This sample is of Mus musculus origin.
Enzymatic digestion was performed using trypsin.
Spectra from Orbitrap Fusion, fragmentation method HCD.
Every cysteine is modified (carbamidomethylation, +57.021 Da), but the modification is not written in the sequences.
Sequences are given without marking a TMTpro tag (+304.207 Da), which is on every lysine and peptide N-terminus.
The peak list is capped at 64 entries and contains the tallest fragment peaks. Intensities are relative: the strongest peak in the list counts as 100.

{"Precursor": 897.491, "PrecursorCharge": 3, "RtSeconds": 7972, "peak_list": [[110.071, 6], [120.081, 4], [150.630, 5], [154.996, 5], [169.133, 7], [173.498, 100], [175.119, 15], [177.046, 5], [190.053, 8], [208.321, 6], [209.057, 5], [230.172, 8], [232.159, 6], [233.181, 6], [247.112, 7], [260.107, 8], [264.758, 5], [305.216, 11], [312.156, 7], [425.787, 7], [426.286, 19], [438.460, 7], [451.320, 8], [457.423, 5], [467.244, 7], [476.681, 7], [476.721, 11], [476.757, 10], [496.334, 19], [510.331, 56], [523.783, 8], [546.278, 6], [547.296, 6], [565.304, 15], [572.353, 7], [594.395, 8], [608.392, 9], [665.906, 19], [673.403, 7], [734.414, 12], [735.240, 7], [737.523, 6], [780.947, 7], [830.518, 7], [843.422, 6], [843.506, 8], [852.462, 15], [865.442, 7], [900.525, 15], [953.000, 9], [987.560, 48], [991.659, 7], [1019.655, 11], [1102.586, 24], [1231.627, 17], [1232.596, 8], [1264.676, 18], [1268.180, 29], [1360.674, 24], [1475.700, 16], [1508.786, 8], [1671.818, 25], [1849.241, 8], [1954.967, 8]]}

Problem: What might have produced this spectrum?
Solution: KGGPAPVDEEDSGGLTVQGLR - near certain, 99%

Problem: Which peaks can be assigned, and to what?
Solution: y1 at 175.119, cleaved tag at 305.216, int PVD at 312.156, b3++ at 426.286, b5++ at 510.331, y5 at 572.353, b7++ at 608.392, b8++ at 665.906, y6 at 673.403, b1 at 737.523, y8 at 843.506, b11++ at 852.462, y9 at 900.525, b14++ at 953.000, y10 at 987.560, a5 at 991.659, b5 at 1019.655, y11 at 1102.586, y12 at 1231.627, y13 at 1360.674, y14 at 1475.700, y16 at 1671.818

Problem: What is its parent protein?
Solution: E3 ubiquitin-protein ligase ZNF598 (Znf598, Q80YR4), residues 539 to 559.